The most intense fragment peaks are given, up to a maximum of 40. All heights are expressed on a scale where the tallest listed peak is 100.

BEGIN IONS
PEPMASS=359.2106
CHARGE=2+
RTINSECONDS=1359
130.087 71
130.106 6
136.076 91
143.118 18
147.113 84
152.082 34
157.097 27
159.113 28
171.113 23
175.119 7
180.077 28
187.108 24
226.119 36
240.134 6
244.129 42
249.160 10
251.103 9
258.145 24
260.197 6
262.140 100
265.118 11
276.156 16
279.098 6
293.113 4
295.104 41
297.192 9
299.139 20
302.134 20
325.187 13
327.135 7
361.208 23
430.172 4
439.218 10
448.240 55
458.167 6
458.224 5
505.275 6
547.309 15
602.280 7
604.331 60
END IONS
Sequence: LGVSVDK (prob. 0.99)
Mods: none
Molecular formula: C31H56N8O11
Monoisotopic mass: 716.4069 Da
Error: -0.3 ppm
Explained intensity: 58%
Backbone bonds with an ion: 6 of 6
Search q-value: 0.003
Protein: Complement component C8 beta chain (C8B, A0A3Q2LBD1)
Location: 396-402
Taxon: Equus caballus
Neutral mass: 716.407 Da
Peak annotations: {"y1-NH3": 130.087, "a2": 143.118, "y1": 147.113, "internal GV": 157.097, "internal VS-CO": 159.113, "b2": 171.113, "internal VS": 187.108, "y2-H2O": 244.129, "y2": 262.140, "internal SVD": 302.134, "y3": 361.208, "y4": 448.240, "y5": 547.309, "y6": 604.331}

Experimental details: Species: Equus caballus. Recorded for this sample: material: synovial fluid; health: healthy; collection: post mortem, abattoir; extract: ProteoMiner low-abundance protein enrichment, on-bead tryptic digest. For digestion, trypsin was used. The mass spectrometer was Q Exactive.